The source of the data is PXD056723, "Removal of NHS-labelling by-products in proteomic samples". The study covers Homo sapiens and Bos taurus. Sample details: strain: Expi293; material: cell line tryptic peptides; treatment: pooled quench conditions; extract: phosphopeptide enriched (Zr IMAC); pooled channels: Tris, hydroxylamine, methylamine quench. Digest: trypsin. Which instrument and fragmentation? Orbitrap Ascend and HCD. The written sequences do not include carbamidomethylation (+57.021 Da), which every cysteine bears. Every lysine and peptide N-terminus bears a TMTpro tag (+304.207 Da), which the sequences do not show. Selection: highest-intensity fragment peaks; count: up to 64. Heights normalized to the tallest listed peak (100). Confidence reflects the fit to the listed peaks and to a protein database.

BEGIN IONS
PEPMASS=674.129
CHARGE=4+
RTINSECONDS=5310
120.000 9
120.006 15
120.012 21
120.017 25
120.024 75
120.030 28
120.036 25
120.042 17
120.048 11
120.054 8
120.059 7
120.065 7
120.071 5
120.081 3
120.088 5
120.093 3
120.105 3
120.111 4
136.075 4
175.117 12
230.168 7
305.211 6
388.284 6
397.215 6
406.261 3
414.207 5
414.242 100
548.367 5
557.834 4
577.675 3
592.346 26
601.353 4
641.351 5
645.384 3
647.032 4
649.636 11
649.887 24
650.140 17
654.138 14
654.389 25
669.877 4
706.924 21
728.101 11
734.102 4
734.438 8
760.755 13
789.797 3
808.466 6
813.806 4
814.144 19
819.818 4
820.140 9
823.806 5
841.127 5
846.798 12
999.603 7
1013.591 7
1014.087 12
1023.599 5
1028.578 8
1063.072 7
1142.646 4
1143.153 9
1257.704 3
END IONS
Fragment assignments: 120.081 [immonium F] | 175.117 [y1] | 305.211 [whole tag] | 397.215 [y4-NH3] | 406.261 [b1] | 414.242 [y4] | 557.834 [b4(2+)] | 592.346 [b5-H3PO4(2+)] | 647.032 [b8(3+)] | 649.636 [parent-H3PO4(4+)] | 649.887 [y9-NH3(2+)] | 669.877 [parent-NH3(4+)] | 706.924 [y10(2+)] | 760.755 [b11(3+)] | 999.603 [int. PKQILD]
Suggested sequence: TFKES[Phospho]PKQILDPAAR
Probability: 90%
Alternative assignments: none
Formula: C100[13C]21H201N24[15N]6O35P
Monoisotopic mass: 2692.5135 Da
Bonds covered: 6 of 14
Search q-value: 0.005
Source protein: Proliferation marker protein Ki-67 (MKI67, P46013)
Taxon: Homo sapiens
Measured neutral mass: 2692.487 Da